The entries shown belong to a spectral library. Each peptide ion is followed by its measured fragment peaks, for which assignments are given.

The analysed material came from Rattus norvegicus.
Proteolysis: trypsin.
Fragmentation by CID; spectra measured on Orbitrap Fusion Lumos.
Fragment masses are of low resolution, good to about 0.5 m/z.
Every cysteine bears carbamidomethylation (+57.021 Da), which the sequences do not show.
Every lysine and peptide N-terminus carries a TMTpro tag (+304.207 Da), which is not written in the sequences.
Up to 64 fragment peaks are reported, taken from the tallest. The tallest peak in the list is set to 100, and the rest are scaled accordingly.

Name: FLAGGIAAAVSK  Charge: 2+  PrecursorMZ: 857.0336
(451.3,18.2) "y1"
(452.3,26.6) "b1"
(453.3,9.0) "b1 13C"
(524.2,8.5)
(538.4,36.7) "y2"
(539.4,18.8)
(565.4,18.8) "b2"
(566.4,12.3)
(636.4,23.6) "b3"
(637.5,37.9) "y3"
(638.4,15.4) "y3 13C"
(693.5,8.6) "b4"
(708.5,20.4) "y4"
(709.5,15.7)
(716.1,15.7)
(725.7,23.6)
(739.0,8.8)
(742.9,8.1)
(750.4,17.2) "b5"
(751.5,15.5)
(759.5,9.2)
(760.5,10.0)
(779.6,21.9) "y5"
(780.6,21.5)
(785.4,8.1)
(803.5,16.0)
(821.4,20.3)
(825.6,30.3)
(835.5,9.9)
(836.5,15.1)
(839.5,69.4)
(840.6,9.5)
(848.6,25.0)
(850.6,13.3) "y6"
(863.5,9.3) "b6"
(864.6,11.6)
(928.4,10.9)
(934.6,16.6) "b7"
(935.6,24.4)
(947.8,12.1)
(954.5,100.0)
(955.4,31.2)
(956.3,11.3)
(1005.6,16.6) "b8"
(1006.6,24.6)
(1021.7,10.0)
(1076.7,12.1) "b9"
(1077.7,41.1) "y9"
(1078.7,30.3) "y9 13C"
(1090.7,13.3)
(1148.7,11.4) "y10"
(1149.7,21.7)
(1175.7,11.2) "b10"
(1176.7,29.6)
(1262.7,22.0) "b11"
(1263.7,13.3) "b11 13C"
(1552.9,13.7)
(1553.9,16.4)
(1554.9,12.6)
(1555.9,14.4)
(1556.9,11.7)
(1557.9,17.0)
(1558.9,16.1)
(1559.9,14.4)
Confidence: 0.99